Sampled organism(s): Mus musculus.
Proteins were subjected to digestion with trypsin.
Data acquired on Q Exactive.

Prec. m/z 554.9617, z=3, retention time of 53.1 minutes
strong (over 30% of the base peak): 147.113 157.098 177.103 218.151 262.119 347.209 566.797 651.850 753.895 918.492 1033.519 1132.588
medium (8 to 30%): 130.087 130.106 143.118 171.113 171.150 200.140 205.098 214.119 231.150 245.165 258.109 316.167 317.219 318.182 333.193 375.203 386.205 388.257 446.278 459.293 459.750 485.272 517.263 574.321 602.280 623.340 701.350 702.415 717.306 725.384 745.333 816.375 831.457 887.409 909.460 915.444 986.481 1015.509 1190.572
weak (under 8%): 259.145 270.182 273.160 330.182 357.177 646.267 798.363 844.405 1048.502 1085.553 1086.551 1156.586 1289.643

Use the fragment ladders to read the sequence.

Precursor: m/z 554.9617; charge: 3+; neutral mass: 1661.863 Da.

y ladder from the C-terminus, baseline water + proton = 19.018:
y1 147.113: +128.095 = K
y2 218.151: +71.038 = A
y3 317.219: +99.068 = V
y4 388.257: +71.038 = A
y5 459.293: +71.036 = A
y6 574.321: +115.028 = D
y7 702.415: +128.094 = K
y8 831.457: +129.042 = E
y9 918.492: +87.035 = S
y10 1033.519: +115.027 = D
y11 1132.588: +99.069 = V
MH+ - last y ion: 530.28 = a gap, left open

b ions in order from the N-terminus, measured from a proton (1.007):
b? 157.098: +156.091 = a gap (could be R, or G + V, in either order)
b? 214.119: +57.021 = G

Given the precursor mass, the b ion at 214.119 and the y ion at 1132.588 break bonds that are 317.17 apart: a gap, left open

Partial sequence: [156.091]G[317.17]VDSEKDAAVAK.

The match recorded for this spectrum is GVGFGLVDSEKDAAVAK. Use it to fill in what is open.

156.091 Da is GV, whose residues add up to 156.090.
317.17 Da is FGL, whose residues add up to 317.174.
Total: 1661.862 Da calculated, 1661.863 Da from the precursor.

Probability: 0.99
Ion assignments: 130.087 y1-NH3; 143.118 int. GL-CO; 147.113 y1; 157.098 b2; 171.113 int. GL; 177.103 int. GF-CO; 200.140 y2-H2O; 205.098 int. GF; 214.119 b3; 218.151 y2; 258.109 int. DAA; 262.119 int. GFG; 270.182 int. GLV; 317.219 y3; 318.182 int. FGL; 357.177 int. DAAV; 375.203 int. GFGL; 386.205 int. KDAA; 388.257 y4; 459.293 y5; 459.750 y9++; 517.263 y10++; 566.797 y11++; 574.321 y6; 623.340 y12++; 651.850 y13++; 702.415 y7; 725.384 y14++; 753.895 y15++; 831.457 y8; 918.492 y9; 1015.509 y10-H2O; 1033.519 y10; 1132.588 y11